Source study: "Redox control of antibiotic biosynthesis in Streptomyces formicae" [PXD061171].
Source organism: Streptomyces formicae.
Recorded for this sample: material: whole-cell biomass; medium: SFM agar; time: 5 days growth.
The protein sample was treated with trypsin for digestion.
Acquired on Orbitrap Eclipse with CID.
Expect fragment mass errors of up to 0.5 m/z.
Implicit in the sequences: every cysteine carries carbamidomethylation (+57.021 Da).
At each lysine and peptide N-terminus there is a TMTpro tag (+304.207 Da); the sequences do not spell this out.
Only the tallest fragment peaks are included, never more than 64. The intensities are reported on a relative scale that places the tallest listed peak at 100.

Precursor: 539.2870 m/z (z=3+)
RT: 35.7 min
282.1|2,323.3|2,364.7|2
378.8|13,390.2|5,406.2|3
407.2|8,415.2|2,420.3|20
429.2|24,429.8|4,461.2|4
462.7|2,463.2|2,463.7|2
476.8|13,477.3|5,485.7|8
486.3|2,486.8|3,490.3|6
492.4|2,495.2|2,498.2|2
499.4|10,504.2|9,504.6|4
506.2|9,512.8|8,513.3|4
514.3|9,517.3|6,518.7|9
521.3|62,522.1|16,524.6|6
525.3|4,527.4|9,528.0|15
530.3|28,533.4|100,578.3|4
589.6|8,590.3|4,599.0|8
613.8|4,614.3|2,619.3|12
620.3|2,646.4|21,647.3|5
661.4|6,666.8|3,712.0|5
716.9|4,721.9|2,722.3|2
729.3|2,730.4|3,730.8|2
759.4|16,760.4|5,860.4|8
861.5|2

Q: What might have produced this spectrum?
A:
#1 DAQHTLGQAGSAR [almost certain]

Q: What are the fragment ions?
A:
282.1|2 [?],323.3|2 [?],364.7|2 [?]
378.8|13 [b4++],390.2|5 [y4],406.2|3 [?]
407.2|8 [?],415.2|2 [?],420.3|20 [b1]
429.2|24 [b5++],429.8|4 [?],461.2|4 [y5]
462.7|2 [?],463.2|2 [?],463.7|2 [?]
476.8|13 [b6-H2O++],477.3|5 [?],485.7|8 [b6++]
486.3|2 [?],486.8|3 [?],490.3|6 [?]
492.4|2 [?],495.2|2 [?],498.2|2 [?]
499.4|10 [y10++],504.2|9 [?],504.6|4 [?]
506.2|9 [?],512.8|8 [?],513.3|4 [?]
514.3|9 [b7++],517.3|6 [?],518.7|9 [?]
521.3|62 [?],522.1|16 [?],524.6|6 [?]
525.3|4 [?],527.4|9 [?],528.0|15 [?]
530.3|28 [?],533.4|100 [precursor-H2O+++],578.3|4 [b8++]
589.6|8 [?],590.3|4 [?],599.0|8 [y12++]
613.8|4 [?],614.3|2 [?],619.3|12 [b3]
620.3|2 [b3 iso1],646.4|21 [y7],647.3|5 [y7 iso1]
661.4|6 [?],666.8|3 [?],712.0|5 [?]
716.9|4 [?],721.9|2 [?],722.3|2 [?]
729.3|2 [?],730.4|3 [?],730.8|2 [?]
759.4|16 [y8],760.4|5 [y8 iso1],860.4|8 [y9]
861.5|2 [y9 iso1]

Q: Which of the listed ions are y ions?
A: y4, y5, y7, y8, y9, y10 and y12.